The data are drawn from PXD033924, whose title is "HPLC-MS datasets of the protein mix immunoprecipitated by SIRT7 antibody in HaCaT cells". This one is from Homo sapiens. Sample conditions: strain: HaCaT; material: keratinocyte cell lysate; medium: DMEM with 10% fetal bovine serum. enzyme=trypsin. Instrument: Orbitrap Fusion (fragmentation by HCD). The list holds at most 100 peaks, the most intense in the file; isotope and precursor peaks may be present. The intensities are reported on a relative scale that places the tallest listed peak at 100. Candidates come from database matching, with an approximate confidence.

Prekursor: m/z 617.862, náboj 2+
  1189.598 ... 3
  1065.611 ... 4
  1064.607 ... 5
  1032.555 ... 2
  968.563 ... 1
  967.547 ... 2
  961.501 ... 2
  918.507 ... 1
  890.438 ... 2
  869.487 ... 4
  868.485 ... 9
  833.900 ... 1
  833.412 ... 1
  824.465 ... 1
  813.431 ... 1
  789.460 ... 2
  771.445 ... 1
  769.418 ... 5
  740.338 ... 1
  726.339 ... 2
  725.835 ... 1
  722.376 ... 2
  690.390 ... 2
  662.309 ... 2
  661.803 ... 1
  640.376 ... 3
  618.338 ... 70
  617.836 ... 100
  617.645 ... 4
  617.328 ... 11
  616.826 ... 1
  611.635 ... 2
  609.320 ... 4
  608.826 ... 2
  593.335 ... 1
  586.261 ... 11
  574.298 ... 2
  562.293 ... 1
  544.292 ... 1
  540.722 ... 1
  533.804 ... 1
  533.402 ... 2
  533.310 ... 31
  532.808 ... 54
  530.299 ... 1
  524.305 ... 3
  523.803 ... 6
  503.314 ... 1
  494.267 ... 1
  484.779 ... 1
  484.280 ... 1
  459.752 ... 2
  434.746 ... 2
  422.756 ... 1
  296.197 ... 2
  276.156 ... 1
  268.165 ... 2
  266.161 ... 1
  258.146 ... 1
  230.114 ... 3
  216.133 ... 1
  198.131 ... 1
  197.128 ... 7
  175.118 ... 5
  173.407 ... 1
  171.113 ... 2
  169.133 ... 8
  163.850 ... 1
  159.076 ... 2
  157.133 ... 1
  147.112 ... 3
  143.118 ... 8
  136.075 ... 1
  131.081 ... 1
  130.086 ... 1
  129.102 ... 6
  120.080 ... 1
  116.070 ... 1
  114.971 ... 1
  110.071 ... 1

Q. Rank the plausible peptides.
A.
#1 GIPVVEHKVEK: 99%

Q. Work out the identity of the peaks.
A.
147.112 → y1
276.156 → y2
503.314 → y4
640.376 → y5
769.418 → y6
868.485 → y7
434.746 → y7++
967.547 → y8
484.280 → y8++
1064.607 → y9
532.808 → y9++
171.113 → b2
268.165 → b3
129.102 → y1-H2O
130.086 → y1-NH3
258.146 → y2-H2O
523.803 → y9-H2O++
143.118 → a2
169.133 → int PV-CO
197.128 → int PV
266.161 → int HK
296.197 → int PVV
494.267 → int VEHK
562.293 → int PVVEH
690.390 → int PVVEHK
110.071 → H immonium
198.131 → int PV isotope
484.779 → y8++ isotope
524.305 → y9-H2O++ isotope
533.310 → y9++ isotope
869.487 → y7 isotope
1065.611 → y9 isotope

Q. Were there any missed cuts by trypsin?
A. 1, namely after K8.